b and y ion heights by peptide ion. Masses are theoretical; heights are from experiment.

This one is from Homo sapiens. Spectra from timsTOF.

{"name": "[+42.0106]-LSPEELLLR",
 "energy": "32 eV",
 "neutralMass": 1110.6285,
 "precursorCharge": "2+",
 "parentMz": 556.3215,
 "mz": [243.134,288.203,401.287,469.229,514.371,598.272,643.414,711.356,772.456,869.509,956.541],
 "relInt": [20,32,19,30,16,23,57,17,28,100,20],
 "ann": ["b2","y2","y3","b4","y4","b5","y5","b6","y6","y7","y8"]}

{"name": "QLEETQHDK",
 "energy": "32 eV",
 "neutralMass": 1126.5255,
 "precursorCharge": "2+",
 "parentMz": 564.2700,
 "mz": [242.150,371.193,500.235,527.257,628.305,729.341,757.348,886.390,981.427,999.474],
 "relInt": [38,100,65,24,65,46,35,57,54,50],
 "ann": ["b2","b3","b4","y4","y5","b6","y6","y7","b8","y8"]}

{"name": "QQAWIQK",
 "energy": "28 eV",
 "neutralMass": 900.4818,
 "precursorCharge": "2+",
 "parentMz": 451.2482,
 "mz": [275.171,328.162,388.255,514.241,574.335,627.325,645.372,755.383,773.430],
 "relInt": [100,51,32,69,44,9,100,61,31],
 "ann": ["y2","b3","y3","b4","y4","b5","y5","b6","y6"]}

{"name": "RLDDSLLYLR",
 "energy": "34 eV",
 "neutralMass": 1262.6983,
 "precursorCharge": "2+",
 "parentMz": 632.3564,
 "mz": [385.219,451.266,500.246,564.350,700.362,764.466,813.446,879.493,976.510,994.520,1089.594,1107.604],
 "relInt": [89,51,45,27,77,50,49,100,53,22,30,29],
 "ann": ["b3","y3","b4","y4","b6","y6","b7","y7","b8","y8","b9","y9"]}

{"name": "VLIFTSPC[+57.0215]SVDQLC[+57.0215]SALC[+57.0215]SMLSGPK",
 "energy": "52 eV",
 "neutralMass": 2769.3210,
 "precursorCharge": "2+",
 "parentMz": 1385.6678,
 "mz": [301.187,388.219,632.344,661.392,719.376,879.406,918.475,1063.527,1104.576,1423.674],
 "relInt": [100,49,59,83,32,68,49,42,34,95],
 "ann": ["y3","y4","y6","b6","y7","y8","b8","y10","b10","y13"]}

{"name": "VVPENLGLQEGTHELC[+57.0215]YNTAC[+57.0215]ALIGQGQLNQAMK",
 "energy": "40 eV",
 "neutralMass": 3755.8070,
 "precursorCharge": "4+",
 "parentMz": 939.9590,
 "mz": [278.153,349.190,416.721,477.249,509.261,537.772,591.292,594.314,650.856,652.366,686.374,704.376,766.390,801.908,832.435,889.456,950.531,990.985,1017.515,1074.536,1187.620,1193.544,1229.062,1285.604,1531.772],
 "relInt": [78,59,25,66,94,37,67,55,73,26,46,59,58,46,100,55,30,79,33,54,54,36,33,80,39],
 "ann": ["y2","y3","y7(2+)","y4","y9(2+)","y10(2+)","y5","y11(2+)","y12(2+)","b6","y13(2+)","y6","y14(2+)","y15(2+)","y7","y8","b9","y18(2+)","y9","y10","y11","b21(2+)","b22(2+)","b23(2+)","y14"]}

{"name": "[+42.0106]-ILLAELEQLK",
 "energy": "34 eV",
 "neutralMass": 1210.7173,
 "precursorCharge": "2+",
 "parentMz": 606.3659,
 "mz": [260.197,269.186,382.270,388.255,453.307,517.298,582.350,630.382,695.434,759.425,824.476,830.462,943.546,1056.630],
 "relInt": [26,71,21,52,20,25,35,48,36,41,29,100,48,21],
 "ann": ["y2","b2","b3","y3","b4","y4","b5","y5","b6","y6","b7","y7","y8","y9"]}

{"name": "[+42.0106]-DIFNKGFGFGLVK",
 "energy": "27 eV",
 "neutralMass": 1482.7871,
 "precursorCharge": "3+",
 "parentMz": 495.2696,
 "mz": [246.181,359.265,416.287,563.355,607.340,620.377,669.348,767.445,824.466,1125.536],
 "relInt": [46,50,93,28,36,100,85,25,26,28],
 "ann": ["y2","y3","y4","y5","y11(2+)","y6","b12(2+)","y7","y8","b10"]}